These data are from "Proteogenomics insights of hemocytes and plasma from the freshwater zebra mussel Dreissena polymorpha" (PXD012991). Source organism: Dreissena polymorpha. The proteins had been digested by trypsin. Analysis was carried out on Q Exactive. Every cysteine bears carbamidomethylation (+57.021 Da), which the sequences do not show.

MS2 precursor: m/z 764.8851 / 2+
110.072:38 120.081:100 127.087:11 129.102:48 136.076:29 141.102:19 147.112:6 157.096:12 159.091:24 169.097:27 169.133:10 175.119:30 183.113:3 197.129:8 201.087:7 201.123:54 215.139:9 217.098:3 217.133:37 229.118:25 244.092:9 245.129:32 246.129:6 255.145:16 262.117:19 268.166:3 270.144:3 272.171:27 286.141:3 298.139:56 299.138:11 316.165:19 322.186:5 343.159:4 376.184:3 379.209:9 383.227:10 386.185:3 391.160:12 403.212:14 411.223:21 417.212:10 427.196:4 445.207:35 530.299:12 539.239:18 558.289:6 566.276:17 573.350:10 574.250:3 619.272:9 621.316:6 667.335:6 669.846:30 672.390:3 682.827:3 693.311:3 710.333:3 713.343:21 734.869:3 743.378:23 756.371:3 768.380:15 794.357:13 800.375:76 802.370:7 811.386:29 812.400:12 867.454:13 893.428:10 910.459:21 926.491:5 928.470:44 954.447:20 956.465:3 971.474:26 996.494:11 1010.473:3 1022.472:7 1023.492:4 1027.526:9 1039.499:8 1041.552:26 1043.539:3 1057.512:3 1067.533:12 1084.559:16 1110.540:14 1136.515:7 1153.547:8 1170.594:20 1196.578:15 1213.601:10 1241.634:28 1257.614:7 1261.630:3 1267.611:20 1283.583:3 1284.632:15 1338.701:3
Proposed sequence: FPAEIK[+43.0058]SFYMPR
How sure: 0.90
Elemental formula: C72H105N17O18S
Precursor error: +0.8 ppm
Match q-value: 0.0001
Observed mass: 1527.756 Da
Assigned peaks: Imm-F at 120.08, Imm-Y at 136.08, y1 at 175.12, a2 at 217.13, b2 at 245.13, y2-NH3 at 255.15, y2 at 272.17, int. PAE at 298.14, b3 at 316.17, y3-NH3 at 386.19, y3 at 403.21, int. PAEI at 411.22, a4 at 417.21, b4-H2O at 427.20, b4 at 445.21, a5 at 530.30, b5 at 558.29, y4 at 566.28, y5 at 713.34, p-NH3²⁺ at 756.37, y6 at 800.38, y7-NH3 at 954.45, y7 at 971.47, y8-NH3 at 1067.53, y8 at 1084.56, y9-NH3 at 1196.58, y9 at 1213.60, y10-NH3 at 1267.61, y10 at 1284.63